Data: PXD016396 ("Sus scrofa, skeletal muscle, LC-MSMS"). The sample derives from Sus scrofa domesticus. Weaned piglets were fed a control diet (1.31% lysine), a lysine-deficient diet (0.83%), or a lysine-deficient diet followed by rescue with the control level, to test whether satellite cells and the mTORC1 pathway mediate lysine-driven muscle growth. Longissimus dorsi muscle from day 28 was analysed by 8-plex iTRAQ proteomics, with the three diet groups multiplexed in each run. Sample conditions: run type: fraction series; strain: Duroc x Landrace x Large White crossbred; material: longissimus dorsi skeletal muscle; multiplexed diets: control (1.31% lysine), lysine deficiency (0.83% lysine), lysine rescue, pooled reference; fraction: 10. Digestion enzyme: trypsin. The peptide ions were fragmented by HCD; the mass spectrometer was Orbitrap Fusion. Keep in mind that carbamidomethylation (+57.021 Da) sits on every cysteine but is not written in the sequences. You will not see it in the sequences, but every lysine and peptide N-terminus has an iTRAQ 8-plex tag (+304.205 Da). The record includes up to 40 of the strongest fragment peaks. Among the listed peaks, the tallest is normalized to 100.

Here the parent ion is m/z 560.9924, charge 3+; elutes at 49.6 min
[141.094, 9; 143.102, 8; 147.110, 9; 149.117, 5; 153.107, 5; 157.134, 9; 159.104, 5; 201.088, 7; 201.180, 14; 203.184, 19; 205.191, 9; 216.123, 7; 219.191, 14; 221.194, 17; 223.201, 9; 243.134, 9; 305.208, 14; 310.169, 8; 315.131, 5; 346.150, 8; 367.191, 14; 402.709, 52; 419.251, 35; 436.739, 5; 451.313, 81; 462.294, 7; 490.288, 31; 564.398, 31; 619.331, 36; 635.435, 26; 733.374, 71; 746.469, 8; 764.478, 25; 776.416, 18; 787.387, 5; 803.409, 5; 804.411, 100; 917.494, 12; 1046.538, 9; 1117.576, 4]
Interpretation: NAENAIEALK
Confidence in the match: confident
Calculated mass: 1679.9668 Da
Precursor error: -6.8 ppm
Share of listed intensity explained: 67%
Bonds covered: 9 of 9
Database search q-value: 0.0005
Precursor neutral mass: 1679.955 Da
Peak labels: 451.31 -> y1 +K | 564.40 -> y2 +L | 635.44 -> y3 +A | 764.48 -> y4 +E | 419.25 -> b1 +N | 490.29 -> b2 +A | 619.33 -> b3 +E | 733.37 -> b4 +N | 804.41 -> b5 +A | 917.49 -> b6 +I | 1046.54 -> b7 +E | 1117.58 -> b8 +A | 746.47 -> y4-H2O | 787.39 -> b5-NH3 | 462.29 -> a2 | 776.42 -> a5 | 201.09 -> AE internal | 243.13 -> IE internal